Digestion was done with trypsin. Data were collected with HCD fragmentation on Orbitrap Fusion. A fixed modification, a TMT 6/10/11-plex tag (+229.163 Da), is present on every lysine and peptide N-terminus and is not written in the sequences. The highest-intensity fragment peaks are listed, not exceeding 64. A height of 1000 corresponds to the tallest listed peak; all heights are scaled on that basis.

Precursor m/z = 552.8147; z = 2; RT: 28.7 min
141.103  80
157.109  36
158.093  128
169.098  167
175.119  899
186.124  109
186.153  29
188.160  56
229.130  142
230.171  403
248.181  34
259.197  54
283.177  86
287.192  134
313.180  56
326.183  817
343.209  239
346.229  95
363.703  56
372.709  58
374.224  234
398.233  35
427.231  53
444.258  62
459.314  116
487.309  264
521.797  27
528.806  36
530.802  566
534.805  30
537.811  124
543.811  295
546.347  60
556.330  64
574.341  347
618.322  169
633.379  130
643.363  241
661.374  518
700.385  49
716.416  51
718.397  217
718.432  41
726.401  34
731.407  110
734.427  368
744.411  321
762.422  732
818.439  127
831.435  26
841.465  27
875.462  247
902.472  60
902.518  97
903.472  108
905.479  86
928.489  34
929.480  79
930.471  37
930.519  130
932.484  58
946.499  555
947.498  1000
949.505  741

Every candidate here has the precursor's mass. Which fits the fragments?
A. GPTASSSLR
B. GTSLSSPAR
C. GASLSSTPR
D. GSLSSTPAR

GSLSSTPAR (D). The counts of b and y ions that match are 6 for A, 6 for B, 4 for C and 13 for D.

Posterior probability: 99%
Ions assigned:
ion	m/z
y1	175.119
y3	343.209
y4	444.258
y6	618.322
y7	731.407
y8	818.439
b1	287.192
b2	374.224
b3	487.309
b4	574.341
b5	661.374
b6	762.422
b8	930.519
y1-H2O	157.109
y1-NH3	158.093
y2-NH3	229.130
y3-NH3	326.183
y4-NH3	427.231
b4-H2O	556.330
b5-H2O	643.363
b6-H2O	744.411
b7-H2O	841.465
a1	259.197
a2	346.229
a3	459.314
a4	546.347
a5	633.379
a6	734.427
a8	902.518
p-H2O++	543.811
int PA-CO	141.103
int PA	169.098
cleaved tag	230.171